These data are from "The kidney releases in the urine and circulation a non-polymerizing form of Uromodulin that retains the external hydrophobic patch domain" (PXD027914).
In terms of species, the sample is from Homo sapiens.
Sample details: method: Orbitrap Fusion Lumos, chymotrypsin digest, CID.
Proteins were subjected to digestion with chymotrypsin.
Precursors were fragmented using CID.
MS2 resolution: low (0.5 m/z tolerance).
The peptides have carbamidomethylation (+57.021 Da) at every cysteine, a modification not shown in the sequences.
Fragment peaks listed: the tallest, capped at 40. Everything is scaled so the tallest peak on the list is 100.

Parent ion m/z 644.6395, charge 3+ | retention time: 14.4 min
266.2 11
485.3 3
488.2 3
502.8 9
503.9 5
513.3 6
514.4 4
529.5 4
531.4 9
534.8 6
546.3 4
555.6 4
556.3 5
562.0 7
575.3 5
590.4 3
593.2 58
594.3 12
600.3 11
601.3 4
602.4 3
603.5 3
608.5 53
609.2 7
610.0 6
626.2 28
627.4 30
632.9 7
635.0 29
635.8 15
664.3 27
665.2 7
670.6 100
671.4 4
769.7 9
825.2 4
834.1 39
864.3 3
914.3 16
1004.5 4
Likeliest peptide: VTHEGSTVEKTVAPTECS 90%
Formula: C79H130N22O32S
Share of listed intensity explained: 57%
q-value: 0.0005
Specificity: one end was not made by the enzyme
Fragment annotation:
670.6  b13²⁺
593.2  y5
834.1  b16²⁺
635.0  b12²⁺
664.3  y6
914.3  b17²⁺
594.3  y5+i
266.2  y2
769.7  b15²⁺
665.2  y6+i
534.8  b10²⁺
575.3  y5-H2O
864.3  y8